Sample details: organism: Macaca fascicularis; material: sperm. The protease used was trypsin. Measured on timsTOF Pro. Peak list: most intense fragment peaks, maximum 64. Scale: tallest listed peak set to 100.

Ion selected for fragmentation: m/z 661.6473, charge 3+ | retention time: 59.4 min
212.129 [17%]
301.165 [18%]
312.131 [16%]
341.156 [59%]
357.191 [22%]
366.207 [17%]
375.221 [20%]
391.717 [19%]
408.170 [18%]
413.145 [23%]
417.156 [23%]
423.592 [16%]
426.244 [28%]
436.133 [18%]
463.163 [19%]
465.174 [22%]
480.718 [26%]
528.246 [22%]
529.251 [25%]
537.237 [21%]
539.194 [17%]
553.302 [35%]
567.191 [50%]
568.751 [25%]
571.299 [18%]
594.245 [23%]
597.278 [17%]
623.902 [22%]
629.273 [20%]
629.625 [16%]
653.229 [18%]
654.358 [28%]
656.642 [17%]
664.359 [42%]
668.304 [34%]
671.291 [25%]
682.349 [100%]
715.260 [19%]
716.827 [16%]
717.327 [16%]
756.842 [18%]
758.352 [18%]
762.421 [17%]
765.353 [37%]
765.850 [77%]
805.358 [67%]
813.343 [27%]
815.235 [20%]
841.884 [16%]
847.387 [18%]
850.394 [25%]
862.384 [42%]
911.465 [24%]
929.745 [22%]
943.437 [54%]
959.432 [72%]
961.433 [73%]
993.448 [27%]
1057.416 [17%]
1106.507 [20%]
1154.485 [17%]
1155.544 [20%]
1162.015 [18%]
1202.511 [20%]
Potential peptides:
1. PWGIVEVENPGHC[Carbamidomethyl]DFVK (0.99)
Mods: carbamidomethylation on C13; Formula: C90H131N23O26S; Matched intensity: 41%; Cleavages seen: 12 of 16; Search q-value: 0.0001; Observed mass: 1981.920 Da; Residues whose order the peaks leave open: C13-K17
What each peak is: 341.156 b3; 357.191 WGI internal; 528.246 y9-H2O++; 537.237 y9++; 553.302 b5; 567.191 PGHC[Carbamidomethyl]D internal; 654.358 a6; 668.304 y5; 682.349 b6; 756.842 y13-NH3++; 765.353 y13++; 805.358 y6; 841.884 y15-NH3++; 850.394 y15++; 862.384 y7; 943.437 y16++; 959.432 y8; 1202.511 y10